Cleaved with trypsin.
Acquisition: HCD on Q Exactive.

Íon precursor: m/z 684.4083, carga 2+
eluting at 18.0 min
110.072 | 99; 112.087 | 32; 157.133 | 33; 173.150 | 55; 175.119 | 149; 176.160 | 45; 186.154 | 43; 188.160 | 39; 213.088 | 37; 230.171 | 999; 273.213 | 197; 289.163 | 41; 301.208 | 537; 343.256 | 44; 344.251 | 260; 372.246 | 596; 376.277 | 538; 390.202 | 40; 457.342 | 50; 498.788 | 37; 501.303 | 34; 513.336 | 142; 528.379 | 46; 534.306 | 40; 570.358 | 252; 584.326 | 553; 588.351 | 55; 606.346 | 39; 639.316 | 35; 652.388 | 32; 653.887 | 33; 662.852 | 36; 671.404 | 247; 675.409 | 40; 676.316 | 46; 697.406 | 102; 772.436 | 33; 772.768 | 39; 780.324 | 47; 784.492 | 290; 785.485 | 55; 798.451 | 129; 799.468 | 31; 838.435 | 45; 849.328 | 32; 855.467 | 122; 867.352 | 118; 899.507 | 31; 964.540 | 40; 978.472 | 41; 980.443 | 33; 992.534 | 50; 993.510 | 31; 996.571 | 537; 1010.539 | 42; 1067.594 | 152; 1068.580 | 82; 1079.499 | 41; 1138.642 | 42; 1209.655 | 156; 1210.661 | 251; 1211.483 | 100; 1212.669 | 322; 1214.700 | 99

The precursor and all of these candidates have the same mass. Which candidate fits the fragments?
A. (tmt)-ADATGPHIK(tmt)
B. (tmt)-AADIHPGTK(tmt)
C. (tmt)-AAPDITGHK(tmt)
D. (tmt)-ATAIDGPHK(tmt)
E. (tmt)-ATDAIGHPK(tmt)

Result: C, (tmt)-AAPDITGHK(tmt).

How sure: almost certain, 99%
Peak identities: tag ion at 230.171; b2+ at 372.246; b4+ at 584.326; y1+ at 376.277; b1+ at 301.208; y7+ at 996.571; y5+ at 784.492; a2+ at 344.251; y3+ at 570.358; y4+ at 671.404; a1+ at 273.213; y8+ at 1067.594; y2+ at 513.336; b6+ at 798.451; b7+ at 855.467; b5+ at 697.406; Imm-H at 110.072; b8+ at 992.534; precursor-H2O++ at 675.409; a8+ at 964.540; y8++ at 534.306; y7++ at 498.788; int PD at 213.088; y6+ at 899.507